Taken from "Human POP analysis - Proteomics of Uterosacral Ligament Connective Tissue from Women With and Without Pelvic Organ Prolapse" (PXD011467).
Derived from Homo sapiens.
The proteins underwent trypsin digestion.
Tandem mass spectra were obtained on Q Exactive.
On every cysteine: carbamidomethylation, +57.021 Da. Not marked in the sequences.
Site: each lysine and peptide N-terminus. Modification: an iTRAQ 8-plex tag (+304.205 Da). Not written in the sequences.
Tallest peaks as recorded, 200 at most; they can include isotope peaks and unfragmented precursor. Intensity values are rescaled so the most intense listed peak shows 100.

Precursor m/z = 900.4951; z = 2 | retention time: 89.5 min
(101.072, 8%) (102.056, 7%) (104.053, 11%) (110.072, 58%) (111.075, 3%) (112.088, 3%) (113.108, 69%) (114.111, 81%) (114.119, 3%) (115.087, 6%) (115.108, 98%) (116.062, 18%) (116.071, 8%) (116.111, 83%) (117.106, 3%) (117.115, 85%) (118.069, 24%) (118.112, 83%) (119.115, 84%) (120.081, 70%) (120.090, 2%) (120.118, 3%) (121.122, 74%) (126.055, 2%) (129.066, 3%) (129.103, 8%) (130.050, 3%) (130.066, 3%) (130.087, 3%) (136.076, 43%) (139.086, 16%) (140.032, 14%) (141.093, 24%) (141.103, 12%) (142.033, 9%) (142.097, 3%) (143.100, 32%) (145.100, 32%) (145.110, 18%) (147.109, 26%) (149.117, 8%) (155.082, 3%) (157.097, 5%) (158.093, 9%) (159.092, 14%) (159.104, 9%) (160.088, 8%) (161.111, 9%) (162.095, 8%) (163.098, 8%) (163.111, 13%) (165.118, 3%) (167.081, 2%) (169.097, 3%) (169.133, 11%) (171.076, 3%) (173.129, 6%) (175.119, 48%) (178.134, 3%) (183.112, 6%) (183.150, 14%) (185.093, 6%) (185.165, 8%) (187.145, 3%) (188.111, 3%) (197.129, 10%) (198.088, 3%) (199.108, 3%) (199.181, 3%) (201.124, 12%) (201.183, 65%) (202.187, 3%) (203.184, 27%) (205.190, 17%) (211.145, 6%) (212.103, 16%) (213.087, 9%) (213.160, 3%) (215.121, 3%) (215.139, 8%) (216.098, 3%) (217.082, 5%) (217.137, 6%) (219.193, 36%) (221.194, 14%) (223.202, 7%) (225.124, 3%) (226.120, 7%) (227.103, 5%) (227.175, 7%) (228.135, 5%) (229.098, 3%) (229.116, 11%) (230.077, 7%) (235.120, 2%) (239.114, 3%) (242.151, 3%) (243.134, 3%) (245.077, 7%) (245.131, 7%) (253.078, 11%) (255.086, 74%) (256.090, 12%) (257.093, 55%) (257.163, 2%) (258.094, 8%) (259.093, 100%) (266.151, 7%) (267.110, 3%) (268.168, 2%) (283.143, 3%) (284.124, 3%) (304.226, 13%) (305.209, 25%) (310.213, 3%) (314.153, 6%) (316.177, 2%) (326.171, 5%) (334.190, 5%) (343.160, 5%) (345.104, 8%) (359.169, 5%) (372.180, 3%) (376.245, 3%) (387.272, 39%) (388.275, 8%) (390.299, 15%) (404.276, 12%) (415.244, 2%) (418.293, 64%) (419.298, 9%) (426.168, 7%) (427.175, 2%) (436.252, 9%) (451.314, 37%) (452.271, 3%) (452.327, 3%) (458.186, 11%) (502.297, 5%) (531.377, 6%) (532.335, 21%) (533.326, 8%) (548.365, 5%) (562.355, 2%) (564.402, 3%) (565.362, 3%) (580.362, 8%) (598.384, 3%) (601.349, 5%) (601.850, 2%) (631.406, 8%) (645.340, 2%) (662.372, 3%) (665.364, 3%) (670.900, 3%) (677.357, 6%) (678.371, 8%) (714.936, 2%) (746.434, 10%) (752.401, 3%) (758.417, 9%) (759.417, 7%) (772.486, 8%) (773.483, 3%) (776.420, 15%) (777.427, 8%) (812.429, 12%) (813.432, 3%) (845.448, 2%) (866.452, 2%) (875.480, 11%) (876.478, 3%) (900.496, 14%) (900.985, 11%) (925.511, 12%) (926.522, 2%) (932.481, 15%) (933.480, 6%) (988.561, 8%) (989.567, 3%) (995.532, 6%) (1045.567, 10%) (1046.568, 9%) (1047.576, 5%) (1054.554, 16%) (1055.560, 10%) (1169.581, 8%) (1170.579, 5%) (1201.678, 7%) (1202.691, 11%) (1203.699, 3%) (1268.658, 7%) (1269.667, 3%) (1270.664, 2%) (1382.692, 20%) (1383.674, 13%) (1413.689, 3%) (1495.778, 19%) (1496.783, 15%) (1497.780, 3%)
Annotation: y1+ +R (175.119) | y3+ +LV (387.272) | y4+ +D (502.297) | y5+ +Y (665.364) | y6+ +F (812.429) | y7+ +I (925.511) | y8+ +E (1054.554) | y9+ +N(+0.98) (1169.581) | y10+ +V (1268.658) | y11+ +N (1382.692) | b1+ +I (418.293) | b2+ +N (532.335) | b3+ +V (631.406) | b4+ +N(+0.98) (746.434) | b5+ +E (875.480) | b6+ +I (988.561) | y1-NH3+ (158.093) | y2-NH3+ (257.163) | a1+ (390.299) | p++ (900.496) | int. FYD (426.168) | int. NVN(+0.98)E (458.186) | E immonium (102.056) | R-NH3 immonium (112.088) | Y immonium (136.076) | tag reporter (113.108) | tag reporter (114.111) | tag reporter (114.119) | tag reporter (115.108) | tag reporter (116.111) | tag reporter (117.106) | tag reporter (117.115) | tag reporter (118.112) | tag reporter (119.115) | tag reporter (120.118) | tag reporter (121.122) | y3+ iso1 (388.275) | b1+ iso1 (419.298) | int. FYD iso1 (427.175) | y6+ iso1 (813.432) | b5+ iso1 (876.478) | y7+ iso1 (926.522) | b6+ iso1 (989.567) | y8+ iso1 (1055.560) | y9+ iso1 (1170.579) | y10+ iso1 (1269.667) | y10+ iso2 (1270.664)
Assignment: INVN(+0.98)EIFYDLVR
Posterior probability: 99%
Formula: C76[13C]7H130N19[15N]O24 | Mass error: -0.9 ppm | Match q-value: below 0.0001 | Precursor neutral mass: 1798.976 Da | Residues whose order the peaks leave open: L10-V11